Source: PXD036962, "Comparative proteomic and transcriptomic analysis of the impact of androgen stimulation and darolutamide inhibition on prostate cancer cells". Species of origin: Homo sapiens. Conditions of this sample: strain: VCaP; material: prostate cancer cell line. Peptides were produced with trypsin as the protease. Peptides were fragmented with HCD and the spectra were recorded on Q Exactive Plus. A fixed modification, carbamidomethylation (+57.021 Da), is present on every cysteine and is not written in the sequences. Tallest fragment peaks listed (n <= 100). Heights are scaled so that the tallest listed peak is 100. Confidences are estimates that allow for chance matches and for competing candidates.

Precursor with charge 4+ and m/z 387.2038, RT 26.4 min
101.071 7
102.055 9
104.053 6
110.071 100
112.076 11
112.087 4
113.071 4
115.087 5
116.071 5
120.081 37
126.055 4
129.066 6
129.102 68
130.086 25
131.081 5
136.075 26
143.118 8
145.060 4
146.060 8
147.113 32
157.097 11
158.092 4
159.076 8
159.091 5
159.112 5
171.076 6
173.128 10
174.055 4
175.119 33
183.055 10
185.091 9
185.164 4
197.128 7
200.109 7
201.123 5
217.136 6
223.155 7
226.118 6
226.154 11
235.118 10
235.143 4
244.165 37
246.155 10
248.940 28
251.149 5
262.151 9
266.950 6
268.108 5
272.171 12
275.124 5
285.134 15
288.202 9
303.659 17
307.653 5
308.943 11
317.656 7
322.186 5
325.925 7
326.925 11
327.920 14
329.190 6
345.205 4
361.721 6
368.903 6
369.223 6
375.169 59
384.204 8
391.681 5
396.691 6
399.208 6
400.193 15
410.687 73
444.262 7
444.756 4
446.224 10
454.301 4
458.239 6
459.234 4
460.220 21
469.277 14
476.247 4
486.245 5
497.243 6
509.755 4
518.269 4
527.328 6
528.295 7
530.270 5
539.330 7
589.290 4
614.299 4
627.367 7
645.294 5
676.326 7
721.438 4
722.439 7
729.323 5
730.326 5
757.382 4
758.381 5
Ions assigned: 147.113: y1, 244.165: y2, 528.295: y4, 400.193: b3, 497.243: b4, 317.656: b5^2, 375.169: b6^2, 410.687: b7^2, 460.220: b8^2, 509.755: b9^2, 129.102: y1-18, 130.086: y1-17, 226.154: y2-18, 384.204: int VFH, 102.055: E immonium, 110.071: H immonium, 112.087: R-17 immonium, 120.081: F immonium
Best match: RENPHDAVVFHPK, probability 99%
Chemical formula: C69H104N22O19 | Theoretical neutral mass: 1544.7848 Da | Explained intensity: 46% | Bond coverage: 9 of 12 | Protein match: Porphobilinogen deaminase (HMBS, P08397) | Location: 116-128 | Precursor neutral mass: 1544.786 Da | Stretches of unproven order: R1-N3, F10-H11